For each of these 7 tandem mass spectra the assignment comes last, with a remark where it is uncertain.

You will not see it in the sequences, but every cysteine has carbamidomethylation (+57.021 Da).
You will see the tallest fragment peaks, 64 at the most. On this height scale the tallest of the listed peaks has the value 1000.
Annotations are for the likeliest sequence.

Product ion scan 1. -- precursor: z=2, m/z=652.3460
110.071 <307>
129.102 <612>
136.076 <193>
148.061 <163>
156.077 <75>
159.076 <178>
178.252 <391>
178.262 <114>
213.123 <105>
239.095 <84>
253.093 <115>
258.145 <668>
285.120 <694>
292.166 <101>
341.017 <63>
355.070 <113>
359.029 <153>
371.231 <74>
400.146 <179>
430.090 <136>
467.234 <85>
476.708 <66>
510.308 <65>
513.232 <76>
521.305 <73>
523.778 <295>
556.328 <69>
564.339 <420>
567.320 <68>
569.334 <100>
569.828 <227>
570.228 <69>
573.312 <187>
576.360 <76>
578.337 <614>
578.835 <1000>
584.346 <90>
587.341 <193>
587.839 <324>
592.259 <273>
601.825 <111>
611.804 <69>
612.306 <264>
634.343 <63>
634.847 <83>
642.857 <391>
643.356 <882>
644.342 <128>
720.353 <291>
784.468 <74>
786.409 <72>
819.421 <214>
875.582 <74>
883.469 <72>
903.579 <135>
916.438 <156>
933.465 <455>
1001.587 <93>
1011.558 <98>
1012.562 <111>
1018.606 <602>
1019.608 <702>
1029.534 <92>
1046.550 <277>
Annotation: y1 +E 148.061 | y5 592.259 | y6 +K 720.353 | y7 +V 819.421 | y8 +N 933.465 | y8^2 467.234 | y9 +L 1046.550 | y9^2 523.778 | y10^2 +V 573.312 | y11^2 +G 601.825 | b2 +TG 159.076 | b3 +V 258.145 | b4 +L 371.231 | b6 +NV 584.346 | b10^2 521.305 | y8-NH3 916.438 | b6-NH3 567.320
Best candidate: TGVLNVKKNSDE
Chance of being right: 0.99
Chemical formula: C54H94N16O21
Matched intensity: 25%
From protein: U3 small nucleolar ribonucleoprotein protein MPP10 (MPHOSPH10, O00566)
Residues: 344-355
Specificity: one end was not made by the enzyme
Order not fixed by the main ion series: K8-S10

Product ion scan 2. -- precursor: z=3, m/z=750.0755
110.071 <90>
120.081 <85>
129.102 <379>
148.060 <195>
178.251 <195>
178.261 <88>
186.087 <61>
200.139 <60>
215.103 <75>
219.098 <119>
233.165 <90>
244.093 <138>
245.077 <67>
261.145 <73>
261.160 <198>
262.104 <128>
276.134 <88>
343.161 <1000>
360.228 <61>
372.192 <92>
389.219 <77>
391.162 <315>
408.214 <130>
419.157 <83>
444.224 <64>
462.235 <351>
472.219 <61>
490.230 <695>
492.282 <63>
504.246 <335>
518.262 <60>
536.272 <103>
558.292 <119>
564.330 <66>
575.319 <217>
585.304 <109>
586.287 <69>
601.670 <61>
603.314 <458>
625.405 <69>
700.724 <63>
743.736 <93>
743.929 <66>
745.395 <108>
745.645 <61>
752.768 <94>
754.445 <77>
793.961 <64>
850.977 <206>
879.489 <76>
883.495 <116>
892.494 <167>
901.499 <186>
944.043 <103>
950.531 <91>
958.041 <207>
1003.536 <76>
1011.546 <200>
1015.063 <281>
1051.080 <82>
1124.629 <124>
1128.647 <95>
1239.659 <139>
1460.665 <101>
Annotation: y1 +E 148.060 | y2 +A 219.098 | b12^2 743.929 | b14^2 +VD 850.977 | b15^2 +T 901.499 | b16^2 +L 958.041 | b17^2 +N 1015.063 | b15-H2O^2 892.494 | precursor-H2O^3 743.736 | immonium F 120.081
Best candidate: LLNDRFRKTTLQVDTLNAE isolated at M+1
Chance of being right: 0.90
Chemical formula: C97H163N29O32
Matched intensity: 17%
From protein: Myosin-10 (MYH10, P35580)
Residues: 1754-1772
Order not fixed by the main ion series: L1-Q12, V13-D14

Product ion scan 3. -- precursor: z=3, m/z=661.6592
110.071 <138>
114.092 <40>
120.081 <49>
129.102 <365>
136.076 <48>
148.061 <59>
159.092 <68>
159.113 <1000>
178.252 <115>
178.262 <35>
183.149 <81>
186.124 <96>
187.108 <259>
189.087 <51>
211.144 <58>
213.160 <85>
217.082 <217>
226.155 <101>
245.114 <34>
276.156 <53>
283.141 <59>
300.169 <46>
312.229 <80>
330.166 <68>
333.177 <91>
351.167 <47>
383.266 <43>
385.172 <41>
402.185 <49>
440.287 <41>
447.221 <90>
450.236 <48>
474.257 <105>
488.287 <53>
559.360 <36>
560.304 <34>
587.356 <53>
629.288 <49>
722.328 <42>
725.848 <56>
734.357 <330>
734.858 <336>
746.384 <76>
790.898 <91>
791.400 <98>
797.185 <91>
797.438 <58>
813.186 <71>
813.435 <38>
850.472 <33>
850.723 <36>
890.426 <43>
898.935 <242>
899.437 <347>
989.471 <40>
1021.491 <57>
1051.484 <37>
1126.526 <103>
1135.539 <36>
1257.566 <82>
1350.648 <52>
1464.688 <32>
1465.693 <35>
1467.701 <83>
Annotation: y1 +E 148.061 | y2 +K 276.156 | y3 +G 333.177 | y4 +N 447.221 | y5 +L 560.304 | y6 +W 746.384 | y8 +QD 989.471 | y9 +H 1126.526 | y10 +M 1257.566 | y10^2 629.288 | y12 +PI 1467.701 | y12^2 734.357 | y13^2 +L 790.898 | y15^2 +SE 898.935 | b2 +SV 187.108 | y12-NH3^2 725.848 | y15-NH3^2 890.426 | b4-H2O 385.172 | a2 159.113 | internal LP-CO 183.149 | internal GK 186.124 | internal SE-CO 189.087 | internal LP 211.144 | internal SE 217.082 | internal WL 300.169 | internal SEL 330.166 | internal PIMHQD 722.328 | immonium H 110.071 | immonium W 159.092 | y12^2 13C 734.858 | y13^2 13C 791.400 | y15^2 13C 899.437
Best candidate: SVSELPIMHQDWLNGKE
Chance of being right: 0.99
Chemical formula: C87H135N23O28S
Matched intensity: 68%
Specificity: one end was not made by the enzyme
Order not fixed by the main ion series: S1-V2, S3-E4, P6-I7, Q10-D11

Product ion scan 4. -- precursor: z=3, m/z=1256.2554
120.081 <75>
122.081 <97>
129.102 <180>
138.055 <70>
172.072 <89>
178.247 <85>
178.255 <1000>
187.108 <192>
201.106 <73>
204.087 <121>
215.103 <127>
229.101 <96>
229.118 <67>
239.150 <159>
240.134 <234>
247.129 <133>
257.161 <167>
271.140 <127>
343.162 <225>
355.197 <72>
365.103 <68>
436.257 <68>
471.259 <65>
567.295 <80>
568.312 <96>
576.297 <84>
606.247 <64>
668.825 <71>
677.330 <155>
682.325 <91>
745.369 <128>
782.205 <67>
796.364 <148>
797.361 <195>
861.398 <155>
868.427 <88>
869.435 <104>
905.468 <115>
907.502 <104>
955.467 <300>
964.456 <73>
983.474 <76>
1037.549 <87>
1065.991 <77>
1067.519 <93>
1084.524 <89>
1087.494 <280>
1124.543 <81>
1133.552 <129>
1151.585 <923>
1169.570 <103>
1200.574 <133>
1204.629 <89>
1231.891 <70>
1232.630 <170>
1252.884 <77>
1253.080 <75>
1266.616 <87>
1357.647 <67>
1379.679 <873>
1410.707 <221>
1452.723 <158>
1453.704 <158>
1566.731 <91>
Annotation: y2 +VE 247.129 | y7 868.427 | y8 +S 955.467 | y10 +PV 1151.585 | y10^2 576.297 | y12 +PM 1379.679 | b2 +DV 215.103 | b3 +Q 343.162 | b4 +K 471.259 | b5 +P 568.312 | b9 1037.549 | b11 +DN 1266.616 | b12^2 +S 677.330 | b13 +V 1452.723 | y2-H2O 229.118 | y10-H2O^2 567.295 | y13-H2O^2 745.369 | a2 187.108 | internal GN 172.072 | internal PM-CO 201.106 | internal PM 229.101 | internal QK 257.161 | internal GNV 271.140 | internal PPLQ 436.257 | internal PPLQMD 682.325 | immonium F 120.081 | y7 13C 869.435
Best candidate: DVQKPPLQMDNSVFLDDDSNQPMPVSRFFGNVE isolated at M+1
Chance of being right: 0.90
Chemical formula: C164H249N43O55S2
Matched intensity: 48%
From protein: UPF0688 protein C1orf174 (C1orf174, Q8IYL3)
Residues: 171-203
Order not fixed by the main ion series: D1-V2, P6-M9, D10-N11, F14-Q21, P22-M23, P24-V25, R27-N31, V32-E33

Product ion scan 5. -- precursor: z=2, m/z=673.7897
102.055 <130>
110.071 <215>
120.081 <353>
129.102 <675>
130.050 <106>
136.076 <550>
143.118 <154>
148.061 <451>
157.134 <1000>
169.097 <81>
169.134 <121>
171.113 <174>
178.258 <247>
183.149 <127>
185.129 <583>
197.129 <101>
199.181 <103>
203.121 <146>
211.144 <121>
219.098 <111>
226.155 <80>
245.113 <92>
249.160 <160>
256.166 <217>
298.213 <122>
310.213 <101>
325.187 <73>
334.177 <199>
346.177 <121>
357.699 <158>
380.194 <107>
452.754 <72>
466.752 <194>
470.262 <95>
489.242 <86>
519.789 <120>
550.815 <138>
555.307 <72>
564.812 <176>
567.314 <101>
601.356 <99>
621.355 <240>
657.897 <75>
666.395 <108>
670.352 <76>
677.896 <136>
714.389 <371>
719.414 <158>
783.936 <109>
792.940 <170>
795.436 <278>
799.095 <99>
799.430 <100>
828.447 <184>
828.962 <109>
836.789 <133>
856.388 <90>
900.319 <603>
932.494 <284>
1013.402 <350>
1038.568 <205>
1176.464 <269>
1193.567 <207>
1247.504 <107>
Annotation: y1 +E 148.061 | y8 900.319 | y9 +L 1013.402 | y10 +Y 1176.464 | y11 +A 1247.504 | b2 +VA 171.113 | b3 +Y 334.177 | y1-H2O 130.050 | a2 143.118 | immonium E 102.055 | immonium Y 136.076
Best candidate: VAYLGNEVSDEE, carrying a sodium ion in place of a proton (+21.982 Da) at an undetermined site
Chance of being right: 0.40

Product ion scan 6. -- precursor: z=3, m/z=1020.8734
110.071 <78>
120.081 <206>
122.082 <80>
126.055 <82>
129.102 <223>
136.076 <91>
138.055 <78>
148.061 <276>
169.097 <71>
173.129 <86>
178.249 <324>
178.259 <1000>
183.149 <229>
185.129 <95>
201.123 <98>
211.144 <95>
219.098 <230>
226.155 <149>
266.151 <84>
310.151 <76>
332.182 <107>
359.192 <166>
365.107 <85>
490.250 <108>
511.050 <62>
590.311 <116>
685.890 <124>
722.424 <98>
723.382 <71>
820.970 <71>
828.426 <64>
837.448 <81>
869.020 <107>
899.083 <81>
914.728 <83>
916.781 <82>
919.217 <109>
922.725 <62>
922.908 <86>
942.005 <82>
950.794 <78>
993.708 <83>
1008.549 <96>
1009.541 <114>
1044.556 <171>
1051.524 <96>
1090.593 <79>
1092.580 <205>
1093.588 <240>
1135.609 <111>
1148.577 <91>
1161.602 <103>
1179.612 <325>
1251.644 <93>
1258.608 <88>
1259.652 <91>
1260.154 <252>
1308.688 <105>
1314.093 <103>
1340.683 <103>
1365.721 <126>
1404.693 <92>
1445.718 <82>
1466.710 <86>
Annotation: y1 +E 148.061 | y2 +A 219.098 | y3 +L 332.182 | y11 1044.556 | b10^2 490.250 | b11 +I 1092.580 | b12 +S 1179.612 | b12^2 590.311 | b22^2 1093.588 | b26^2 1259.652 | b12-H2O 1161.602 | b19-H2O^2 942.005 | internal PPA 266.151 | internal AVTS 359.192 | immonium H 110.071 | immonium F 120.081 | b26^2 13C 1260.154
Best candidate: GHGNKDGISLISPPAPFLVDAVTSSGPILAE isolated at M+1
Chance of being right: 0.90
Chemical formula: C137H219N35O44
Matched intensity: 33%
From protein: Band 4.1-like protein 5 (EPB41L5, Q9HCM4)
Residues: 689-719
Order not fixed by the main ion series: G1-L10, P13-D20, A21-V22, T23-G26, P27-I28

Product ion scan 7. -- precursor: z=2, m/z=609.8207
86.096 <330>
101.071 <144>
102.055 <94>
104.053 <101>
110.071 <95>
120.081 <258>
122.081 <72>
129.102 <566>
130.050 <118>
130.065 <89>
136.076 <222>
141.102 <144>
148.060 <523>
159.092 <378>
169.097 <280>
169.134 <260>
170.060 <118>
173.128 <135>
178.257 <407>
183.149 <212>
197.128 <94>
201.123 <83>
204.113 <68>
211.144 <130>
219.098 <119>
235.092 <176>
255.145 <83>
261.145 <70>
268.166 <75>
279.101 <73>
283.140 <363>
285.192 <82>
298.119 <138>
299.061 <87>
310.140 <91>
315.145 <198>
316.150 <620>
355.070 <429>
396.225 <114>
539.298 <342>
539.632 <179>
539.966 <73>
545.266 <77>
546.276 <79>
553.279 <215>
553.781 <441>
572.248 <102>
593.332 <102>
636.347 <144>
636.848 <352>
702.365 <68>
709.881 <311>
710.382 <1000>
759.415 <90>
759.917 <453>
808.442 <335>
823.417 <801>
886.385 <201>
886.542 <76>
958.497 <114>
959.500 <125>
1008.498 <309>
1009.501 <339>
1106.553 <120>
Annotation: -
Best candidate: no peptide assigned

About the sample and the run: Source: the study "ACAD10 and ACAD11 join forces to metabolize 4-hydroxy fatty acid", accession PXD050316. The sample originates from Homo sapiens. HA/SBP-tagged ACAD10 affinity-purified from HepG2 lysate with anti-HA or streptavidin beads; S-Trap digestion with trypsin/LysC; nano-LC reversed-phase C18 gradient; Orbitrap Fusion Lumos DDA with HCD, Orbitrap MS1/MS2; Proteome Discoverer Sequest search. Experimental condition: material: cell lysate affinity pull-down; extract: anti-HA pull-down. The peptide ions were fragmented by HCD; the mass spectrometer was Orbitrap Fusion Lumos.